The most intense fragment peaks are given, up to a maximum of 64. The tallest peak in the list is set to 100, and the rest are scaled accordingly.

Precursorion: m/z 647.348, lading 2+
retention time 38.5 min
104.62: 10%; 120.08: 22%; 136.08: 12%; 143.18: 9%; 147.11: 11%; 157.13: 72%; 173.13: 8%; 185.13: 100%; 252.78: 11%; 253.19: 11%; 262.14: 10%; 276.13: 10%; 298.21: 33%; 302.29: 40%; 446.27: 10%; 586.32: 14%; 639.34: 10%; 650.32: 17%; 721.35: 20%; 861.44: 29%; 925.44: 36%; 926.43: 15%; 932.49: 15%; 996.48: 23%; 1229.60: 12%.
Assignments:
185.13  b2+
157.13  a2+
925.44  y9+
298.21  b3+
861.44  y9-CH4SO+
996.48  y10+
120.08  imm(F)
721.35  y7+
650.32  y6+
586.32  y6-CH4SO+
147.11  y1+
262.14  y2+
446.27  y4+
276.13  int. AGF
Peptide: ALLAGFAGM(+15.99)ALDK - 99%
PTMs: oxidation on M9 | Elemental formula: C58H96N14O17S | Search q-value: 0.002 | Neutral mass: 1292.681 Da

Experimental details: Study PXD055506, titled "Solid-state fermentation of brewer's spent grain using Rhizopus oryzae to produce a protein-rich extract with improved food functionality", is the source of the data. Species listed for the study: Hordeum vulgare and Rhizopus arrhizus. Recorded for this sample: treatment: solid-state fermentation with Rhizopus oryzae; material: brewer's spent grain. Enzyme: trypsin. Fragment spectra were generated by HCD and measured on Q Exactive HF.